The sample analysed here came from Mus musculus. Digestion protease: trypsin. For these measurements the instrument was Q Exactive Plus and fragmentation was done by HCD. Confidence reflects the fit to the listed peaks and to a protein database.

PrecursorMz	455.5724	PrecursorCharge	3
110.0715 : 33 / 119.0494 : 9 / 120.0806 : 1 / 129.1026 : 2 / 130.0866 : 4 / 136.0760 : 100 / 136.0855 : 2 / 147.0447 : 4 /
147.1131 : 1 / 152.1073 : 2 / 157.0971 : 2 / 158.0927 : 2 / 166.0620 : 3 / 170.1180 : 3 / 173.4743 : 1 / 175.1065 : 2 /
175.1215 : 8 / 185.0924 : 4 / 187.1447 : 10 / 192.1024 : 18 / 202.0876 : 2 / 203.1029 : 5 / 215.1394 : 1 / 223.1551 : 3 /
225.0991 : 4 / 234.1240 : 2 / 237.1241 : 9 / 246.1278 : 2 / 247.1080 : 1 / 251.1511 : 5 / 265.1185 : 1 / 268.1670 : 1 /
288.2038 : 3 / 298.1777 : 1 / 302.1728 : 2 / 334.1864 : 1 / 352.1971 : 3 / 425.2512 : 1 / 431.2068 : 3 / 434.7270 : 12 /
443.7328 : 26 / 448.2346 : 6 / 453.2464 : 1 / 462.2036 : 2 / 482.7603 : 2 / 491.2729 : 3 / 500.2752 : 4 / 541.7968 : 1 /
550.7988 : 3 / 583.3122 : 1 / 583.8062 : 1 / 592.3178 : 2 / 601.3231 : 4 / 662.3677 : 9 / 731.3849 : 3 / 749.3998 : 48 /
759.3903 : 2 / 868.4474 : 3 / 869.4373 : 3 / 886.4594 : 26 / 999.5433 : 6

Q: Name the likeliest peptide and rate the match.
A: YTTLHSK(hib)C(cam)IR - strong

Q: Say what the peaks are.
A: imm H at 110.0715, imm Y at 136.0760, y1-17 at 158.0927, internal TT-28 at 175.1065, y1 at 175.1215, internal TT-18 at 185.0924, internal TL-28 at 187.1447, internal TT at 203.1029, internal TL at 215.1394, internal LH-28 at 223.1551, internal HS at 225.0991, a2 at 237.1241, b2-18 at 247.1080, internal LH at 251.1511, b2 at 265.1185, y2 at 288.2038, internal SK(hib) at 302.1728, internal TLH-18 at 334.1864, internal TLH at 352.1971, y3-17 at 431.2068, y6-18^2 at 434.7270, y6^2 at 443.7328, y3 at 448.2346, internal TTLH at 453.2464, internal SK(hib)C(cam) at 462.2036, y7-18^2 at 491.2729, y7^2 at 500.2752, y8-18^2 at 541.7968, y8^2 at 550.7988, y9-18^2 at 592.3178, y9^2 at 601.3231, y4 at 662.3677, y5-18 at 731.3849, y5 at 749.3998, y6-18 at 868.4474, y6-17 at 869.4373, y6 at 886.4594, y7 at 999.5433

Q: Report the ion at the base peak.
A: The peak at m/z 136.0760 is imm Y: the immonium ion of tyrosine.